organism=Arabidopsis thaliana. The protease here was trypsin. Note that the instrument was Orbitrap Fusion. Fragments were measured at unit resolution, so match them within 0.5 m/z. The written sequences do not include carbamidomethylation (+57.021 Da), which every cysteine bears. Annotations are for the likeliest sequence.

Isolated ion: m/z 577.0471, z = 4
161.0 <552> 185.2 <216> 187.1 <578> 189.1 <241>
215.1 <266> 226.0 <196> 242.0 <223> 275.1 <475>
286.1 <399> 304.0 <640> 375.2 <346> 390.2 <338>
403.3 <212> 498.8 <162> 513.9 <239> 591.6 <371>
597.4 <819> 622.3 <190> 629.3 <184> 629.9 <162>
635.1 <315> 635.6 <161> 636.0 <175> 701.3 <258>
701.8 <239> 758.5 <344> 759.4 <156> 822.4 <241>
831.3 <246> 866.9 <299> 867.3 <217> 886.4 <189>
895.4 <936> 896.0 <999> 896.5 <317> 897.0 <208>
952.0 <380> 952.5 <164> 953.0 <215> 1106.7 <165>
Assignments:
  161.0 a2+
  189.1 b2+
  275.1 y2+
  286.1 b3-H2O+
  304.0 b3+
  390.2 y3+
  403.3 b4+
  597.4 y16+++
  622.3 y10++
  635.1 y17+++
  701.3 y12++
  866.9 y15++
  886.4 b9-H2O+ or y16-H2O++
  895.4 y16++
  952.0 y17++
  1106.7 y9+
Candidate sequences:
1) TSDVIGSDEGTHFTLQVKDKK	firm
Molecular formula: C99H161N27O36
Calculated monoisotopic mass: 2304.1598 Da
Bonds covered: 10 of 20
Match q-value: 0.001
Neutral mass: 2304.159 Da